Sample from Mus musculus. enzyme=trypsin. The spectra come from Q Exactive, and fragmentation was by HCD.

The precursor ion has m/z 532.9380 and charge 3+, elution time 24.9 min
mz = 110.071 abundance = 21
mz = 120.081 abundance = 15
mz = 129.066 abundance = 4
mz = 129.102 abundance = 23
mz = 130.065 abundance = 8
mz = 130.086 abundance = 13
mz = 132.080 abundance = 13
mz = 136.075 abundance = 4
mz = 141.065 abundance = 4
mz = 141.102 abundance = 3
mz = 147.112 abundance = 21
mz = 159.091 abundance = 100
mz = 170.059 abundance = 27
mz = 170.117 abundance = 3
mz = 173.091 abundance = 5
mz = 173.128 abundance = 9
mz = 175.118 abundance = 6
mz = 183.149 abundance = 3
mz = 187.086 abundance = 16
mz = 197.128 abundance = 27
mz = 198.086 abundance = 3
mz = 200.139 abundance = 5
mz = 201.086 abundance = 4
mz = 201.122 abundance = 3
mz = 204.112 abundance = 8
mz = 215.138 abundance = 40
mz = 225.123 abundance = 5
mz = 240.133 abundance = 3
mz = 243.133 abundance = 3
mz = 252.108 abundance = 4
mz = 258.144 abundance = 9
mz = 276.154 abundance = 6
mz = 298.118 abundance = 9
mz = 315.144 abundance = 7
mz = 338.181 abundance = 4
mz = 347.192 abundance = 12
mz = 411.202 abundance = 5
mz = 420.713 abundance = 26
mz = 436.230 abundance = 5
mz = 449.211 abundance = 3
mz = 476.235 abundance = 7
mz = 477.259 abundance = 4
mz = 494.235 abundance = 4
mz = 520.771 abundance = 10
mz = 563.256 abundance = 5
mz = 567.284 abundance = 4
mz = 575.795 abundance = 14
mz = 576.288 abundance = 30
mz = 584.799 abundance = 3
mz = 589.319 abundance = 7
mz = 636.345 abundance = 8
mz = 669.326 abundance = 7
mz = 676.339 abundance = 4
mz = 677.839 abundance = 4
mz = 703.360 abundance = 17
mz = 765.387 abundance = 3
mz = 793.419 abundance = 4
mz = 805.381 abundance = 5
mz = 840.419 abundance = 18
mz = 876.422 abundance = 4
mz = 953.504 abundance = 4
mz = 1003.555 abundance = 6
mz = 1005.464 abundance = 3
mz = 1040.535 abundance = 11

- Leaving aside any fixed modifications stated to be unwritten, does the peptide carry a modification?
  No modification to report.

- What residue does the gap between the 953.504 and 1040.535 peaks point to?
  The gap equals 87.031 and corresponds to serine (S), which has a residue mass of 87.032.

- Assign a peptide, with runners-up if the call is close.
  ELWQSIHNLEAEK [0.99]

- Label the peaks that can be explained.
  m/z 147.11: y1
m/z 276.15: y2
m/z 347.19: y3
m/z 476.24: y4
m/z 589.32: y5
m/z 703.36: y6
m/z 840.42: y7
m/z 420.71: y7²⁺
m/z 953.50: y8
m/z 477.26: y8²⁺
m/z 1040.54: y9
m/z 520.77: y9²⁺
m/z 584.80: y10²⁺
m/z 677.84: y11²⁺
m/z 243.13: b2
m/z 129.10: y1-H2O
m/z 130.09: y1-NH3
m/z 258.14: y2-H2O
m/z 575.80: y10-H2O²⁺
m/z 576.29: y10-NH3²⁺
m/z 669.33: y11-NH3²⁺
m/z 225.12: b2-H2O
m/z 411.20: b3-H2O
m/z 215.14: a2
m/z 173.09: int EA-CO
m/z 173.13: int SI-CO
m/z 201.09: int EA
m/z 201.12: int SI
m/z 252.11: int HN
m/z 315.14: int WQ
m/z 338.18: int SIH
m/z 494.24: int HNLE
m/z 110.07: imm(H)
m/z 159.09: imm(W)

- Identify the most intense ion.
  At m/z 159.091 the ion is imm(W), which denotes the immonium ion of tryptophan.

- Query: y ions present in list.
  y1, y2, y3, y4, y5, y6, y7, y8, y9, y10 and y11.

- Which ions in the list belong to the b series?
  b2.

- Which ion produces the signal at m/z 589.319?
  It is y5 at m/z 589.319: the last 5 residues (LEAEK), charge 1+.